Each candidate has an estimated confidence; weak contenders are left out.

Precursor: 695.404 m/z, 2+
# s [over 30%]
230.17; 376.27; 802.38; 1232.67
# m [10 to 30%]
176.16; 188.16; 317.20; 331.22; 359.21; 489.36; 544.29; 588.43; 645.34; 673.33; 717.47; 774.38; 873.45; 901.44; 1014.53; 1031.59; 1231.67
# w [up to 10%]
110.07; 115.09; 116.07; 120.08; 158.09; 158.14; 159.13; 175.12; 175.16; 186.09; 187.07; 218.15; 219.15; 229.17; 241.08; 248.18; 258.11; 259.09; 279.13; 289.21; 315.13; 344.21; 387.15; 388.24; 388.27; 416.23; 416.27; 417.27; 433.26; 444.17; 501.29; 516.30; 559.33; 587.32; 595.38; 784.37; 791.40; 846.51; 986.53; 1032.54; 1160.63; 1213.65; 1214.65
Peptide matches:
#1 [TMT6plex]-EGQEEVLK[TMT6plex]: 99%
Elemental formula: C55[13C]8H106N12[15N]2O20
Monoisotopic mass: 1388.7917 Da
Matched intensity: 69%
Bond coverage: 7 of 7
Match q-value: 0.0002
Species: Homo sapiens
Measured neutral mass: 1388.793 Da
Stretches of unproven order: none
Interpreted peaks:
158.09 internal GQ-CO
186.09 internal GQ
230.17 tag ion
241.08 internal EE-H2O
258.11 internal QE
259.09 internal EE
315.13 internal GQE
331.22 a1
359.21 b1
376.27 y1
387.15 internal QEE
388.24 a2
416.23 b2
444.17 internal GQEE
489.36 y2
516.30 y7(2+)
544.29 b3
588.43 y3
645.34 a4
673.33 b4
717.47 y4
774.38 a5
784.37 b5-H2O
802.38 b5
846.51 y5
873.45 a6
901.44 b6
986.53 a7
1014.53 b7
1031.59 y7

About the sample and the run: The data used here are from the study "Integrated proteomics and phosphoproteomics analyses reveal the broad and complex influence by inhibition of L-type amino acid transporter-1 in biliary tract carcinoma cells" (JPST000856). The specimen is from Homo sapiens. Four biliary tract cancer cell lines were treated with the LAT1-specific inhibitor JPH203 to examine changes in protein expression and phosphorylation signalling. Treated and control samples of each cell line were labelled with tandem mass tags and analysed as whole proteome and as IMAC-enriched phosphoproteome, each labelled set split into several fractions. Conditions of this sample: strain: KKU-100; material: biliary tract cancer cells; extract: whole proteome. Digestion protease: trypsin. Measurements were performed with Q Exactive as the instrument.